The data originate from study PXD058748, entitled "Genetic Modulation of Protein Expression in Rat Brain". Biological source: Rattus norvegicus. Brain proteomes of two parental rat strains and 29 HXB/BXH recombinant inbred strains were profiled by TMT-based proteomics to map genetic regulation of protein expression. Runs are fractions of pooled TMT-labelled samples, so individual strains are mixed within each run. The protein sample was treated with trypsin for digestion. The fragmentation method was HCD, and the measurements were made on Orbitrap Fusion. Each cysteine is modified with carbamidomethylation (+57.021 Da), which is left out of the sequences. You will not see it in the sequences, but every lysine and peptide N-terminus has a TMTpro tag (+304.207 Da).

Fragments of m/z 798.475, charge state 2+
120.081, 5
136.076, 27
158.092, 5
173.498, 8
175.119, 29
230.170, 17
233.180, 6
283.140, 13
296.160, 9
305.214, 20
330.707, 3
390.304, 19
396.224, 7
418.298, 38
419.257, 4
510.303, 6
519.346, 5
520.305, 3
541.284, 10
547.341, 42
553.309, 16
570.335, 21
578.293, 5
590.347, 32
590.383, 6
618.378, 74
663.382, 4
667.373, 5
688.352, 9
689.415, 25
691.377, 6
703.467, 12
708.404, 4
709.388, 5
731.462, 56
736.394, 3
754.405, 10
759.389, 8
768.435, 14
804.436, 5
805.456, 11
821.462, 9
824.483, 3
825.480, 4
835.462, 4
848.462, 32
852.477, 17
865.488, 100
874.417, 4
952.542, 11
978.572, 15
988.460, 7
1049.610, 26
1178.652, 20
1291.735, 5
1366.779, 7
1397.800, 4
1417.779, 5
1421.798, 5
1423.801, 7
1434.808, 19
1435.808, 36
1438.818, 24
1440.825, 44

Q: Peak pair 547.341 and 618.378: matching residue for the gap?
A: Peak-to-peak difference 71.037; matches alanine (A), residue mass 71.037.

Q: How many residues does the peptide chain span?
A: The peptide is 12 residues long.

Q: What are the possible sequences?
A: LEALPPTPGQLR (high)

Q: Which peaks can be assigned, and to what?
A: 865.488 (y8), 618.378 (b3), 731.462 (b4), 547.341 (b2), 418.298 (b1), 848.462 (y8-NH3), 175.119 (y1), 1049.610 (y10), 570.335 (y5), 1178.652 (y11), 305.214 (cleaved tag), 390.304 (a1), 553.309 (y5-NH3), 978.572 (y9), 768.435 (y7), 283.140 (internal PGQ), 703.467 (a4), 296.160 (internal PPT), 396.224 (internal PGQL), 590.383 (a3), 578.293 (internal PPTPGQ), 158.092 (y1-NH3), 519.346 (a2)

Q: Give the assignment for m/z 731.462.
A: Peak at m/z 731.462, assigned b4: the first 4 residues (LEAL), charge 1+.

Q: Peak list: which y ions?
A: y1, y5, y7, y8, y9, y10 and y11.

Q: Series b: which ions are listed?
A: b1, b2, b3 and b4.

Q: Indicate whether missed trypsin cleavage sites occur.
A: No, none.